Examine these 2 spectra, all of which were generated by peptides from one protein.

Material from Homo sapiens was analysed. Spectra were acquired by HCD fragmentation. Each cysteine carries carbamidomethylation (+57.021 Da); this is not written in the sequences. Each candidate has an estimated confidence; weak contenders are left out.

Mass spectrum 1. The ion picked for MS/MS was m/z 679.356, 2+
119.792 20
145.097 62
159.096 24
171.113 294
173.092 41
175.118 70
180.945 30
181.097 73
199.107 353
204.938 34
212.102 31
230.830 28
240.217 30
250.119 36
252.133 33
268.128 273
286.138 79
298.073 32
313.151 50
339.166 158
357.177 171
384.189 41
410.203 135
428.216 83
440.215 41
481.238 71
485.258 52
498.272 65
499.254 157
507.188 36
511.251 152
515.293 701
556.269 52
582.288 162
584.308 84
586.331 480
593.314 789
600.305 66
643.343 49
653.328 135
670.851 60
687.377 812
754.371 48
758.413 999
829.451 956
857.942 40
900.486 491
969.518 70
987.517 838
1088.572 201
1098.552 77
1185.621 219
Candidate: ATPTSAAATAPSGVR
Estimated confidence: high
Fragment assignments:
119.792 20 none
145.097 62 a2
159.096 24 none
171.113 294 internal-TP-CO
173.092 41 b2
175.118 70 y1
180.945 30 none
181.097 73 internal-TP-H2O
199.107 353 internal-TP
204.938 34 none
212.102 31 none
230.830 28 none
240.217 30 none
250.119 36 none
252.133 33 b3-H2O
268.128 273 internal-PTS-H2O
286.138 79 internal-PTS
298.073 32 none
313.151 50 internal-APSG
339.166 158 none
357.177 171 internal-PTSA
384.189 41 none
410.203 135 none
428.216 83 internal-PTSAA
440.215 41 b5-H2O
481.238 71 none
485.258 52 y11-H2O^2
498.272 65 y5-NH3
499.254 157 internal-PTSAAA
507.188 36 none
511.251 152 b6-H2O
515.293 701 y5
556.269 52 none
582.288 162 b7-H2O
584.308 84 y13-H2O^2
586.331 480 y6
593.314 789 y13^2
600.305 66 none
643.343 49 none
653.328 135 b8-H2O
670.851 60 none
687.377 812 y7
754.371 48 b9-H2O
758.413 999 y8
829.451 956 y9
857.942 40 none
900.486 491 y10
969.518 70 y11-H2O
987.517 838 y11
1088.572 201 y12
1098.552 77 none
1185.621 219 y13

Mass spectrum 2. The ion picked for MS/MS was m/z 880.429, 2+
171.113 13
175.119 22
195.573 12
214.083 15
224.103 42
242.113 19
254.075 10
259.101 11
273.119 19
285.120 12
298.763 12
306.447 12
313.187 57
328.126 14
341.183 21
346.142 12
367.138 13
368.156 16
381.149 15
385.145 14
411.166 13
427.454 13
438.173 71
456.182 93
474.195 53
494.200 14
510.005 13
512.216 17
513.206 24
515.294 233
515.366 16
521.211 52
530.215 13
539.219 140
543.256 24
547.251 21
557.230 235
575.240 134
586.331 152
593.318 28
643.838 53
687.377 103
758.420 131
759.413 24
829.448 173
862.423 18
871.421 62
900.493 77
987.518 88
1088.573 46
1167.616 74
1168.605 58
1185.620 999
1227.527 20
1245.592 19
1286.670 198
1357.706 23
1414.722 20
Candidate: GGGSSGATPTSAAATAPSGVR
Estimated confidence: high
Fragment assignments:
171.113 13 none
175.119 22 y1
195.573 12 none
214.083 15 none
224.103 42 internal-PSG-H2O
242.113 19 internal-PSG
254.075 10 none
259.101 11 b4
273.119 19 none
285.120 12 none
298.763 12 none
306.447 12 none
313.187 57 none
328.126 14 b5-H2O
341.183 21 internal-ATAP
346.142 12 b5
367.138 13 none
368.156 16 none
381.149 15 none
385.145 14 b6-H2O
411.166 13 none
427.454 13 none
438.173 71 none
456.182 93 b7-H2O
474.195 53 b7
494.200 14 none
510.005 13 none
512.216 17 none
513.206 24 none
515.294 233 y5
515.366 16 none
521.211 52 none
530.215 13 none
539.219 140 none
543.256 24 none
547.251 21 a8
557.230 235 b8-H2O
575.240 134 b8
586.331 152 y6
593.318 28 y13^2
643.838 53 y14^2
687.377 103 y7
758.420 131 y8
759.413 24 none
829.448 173 y9
862.423 18 none
871.421 62 prec-H2O^2
900.493 77 y10
987.518 88 y11
1088.573 46 y12
1167.616 74 y13-H2O
1168.605 58 y13-NH3
1185.620 999 y13
1227.527 20 none
1245.592 19 b16
1286.670 198 y14
1357.706 23 y15
1414.722 20 y16

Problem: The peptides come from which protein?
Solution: Tubulinyl-Tyr carboxypeptidase 1 (VASH1, Q7L8A9).

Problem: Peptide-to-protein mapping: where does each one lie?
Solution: GGGSSGATPTSAAATAPSGVR (9-29), ATPTSAAATAPSGVR (15-29).

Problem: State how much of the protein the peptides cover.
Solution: 21 out of 365 residues (6%).